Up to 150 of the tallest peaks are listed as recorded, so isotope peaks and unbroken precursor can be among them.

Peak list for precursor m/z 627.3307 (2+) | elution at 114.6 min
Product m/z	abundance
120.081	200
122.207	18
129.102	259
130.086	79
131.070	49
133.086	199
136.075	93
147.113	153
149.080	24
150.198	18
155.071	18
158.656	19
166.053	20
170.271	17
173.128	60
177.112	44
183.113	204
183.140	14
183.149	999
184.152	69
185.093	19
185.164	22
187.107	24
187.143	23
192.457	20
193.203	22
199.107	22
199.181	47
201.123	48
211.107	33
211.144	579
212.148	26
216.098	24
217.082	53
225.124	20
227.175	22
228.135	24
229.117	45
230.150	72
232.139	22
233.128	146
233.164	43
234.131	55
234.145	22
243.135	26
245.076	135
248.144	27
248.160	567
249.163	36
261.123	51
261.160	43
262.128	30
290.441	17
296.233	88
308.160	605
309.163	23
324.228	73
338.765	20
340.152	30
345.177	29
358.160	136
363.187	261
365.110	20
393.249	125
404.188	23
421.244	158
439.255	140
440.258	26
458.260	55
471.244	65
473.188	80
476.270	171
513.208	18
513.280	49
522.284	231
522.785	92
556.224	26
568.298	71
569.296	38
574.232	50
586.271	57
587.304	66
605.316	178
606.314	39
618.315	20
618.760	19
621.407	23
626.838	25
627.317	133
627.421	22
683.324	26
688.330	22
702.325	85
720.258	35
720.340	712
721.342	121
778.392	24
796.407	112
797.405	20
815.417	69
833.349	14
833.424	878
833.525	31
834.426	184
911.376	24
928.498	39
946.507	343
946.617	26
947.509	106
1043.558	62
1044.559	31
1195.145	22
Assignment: [Gln->pyro-Glu]-QVPLIDEIDTK - confident
Mods: cyclisation to pyroglutamate on the N-terminus
Calculated monoisotopic mass: 1252.6551 Da
Cleavages seen: 9 of 10
Precursor neutral mass: 1252.647 Da
Residues whose order the peaks leave open: Q1-V2
Fragment annotation: y1-H2O = 129.102, y1-NH3 = 130.086, y1 = 147.113, a2 = 183.113, internal PL-CO = 183.149, internal PL-CO isotope = 184.152, internal LI-CO = 199.181, internal ID-CO = 201.123, b2 = 211.107, internal PL = 211.144, internal PL isotope = 212.148, internal DT = 217.082, internal EI-H2O = 225.124, internal LI = 227.175, internal ID = 229.117, y2-H2O = 230.150, internal EI = 243.135, internal DE = 245.076, y2 = 248.160, y2 isotope = 249.163, b3 = 308.160, b3 isotope = 309.163, internal PLI = 324.228, internal IDE-H2O = 340.152, y3-H2O = 345.177, internal IDE = 358.160, y3 = 363.187, a4 = 393.249, b4 = 421.244, internal PLID = 439.255, internal PLID isotope = 440.258, y4-H2O = 458.260, internal LIDE = 471.244, internal DEID = 473.188, y4 = 476.270, y9-H2O++ = 513.280, y9++ = 522.284, y9++ isotope = 522.785, internal PLIDE = 568.298, y5-H2O = 587.304, y5 = 605.316, y5 isotope = 606.314, y6-H2O = 702.325, y6 = 720.340, y6 isotope = 721.342, b7 = 778.392, y7-H2O = 815.417, y7 = 833.424, y7 isotope = 834.426, y8-H2O = 928.498, y8 = 946.507, y8 isotope = 947.509, y9 = 1043.558, y9 isotope = 1044.559

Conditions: The sample was prepared from Marchantia polymorpha. Digestion of the proteins employed trypsin. Mass spectrometer Orbitrap Exploris 480, fragmentation HCD.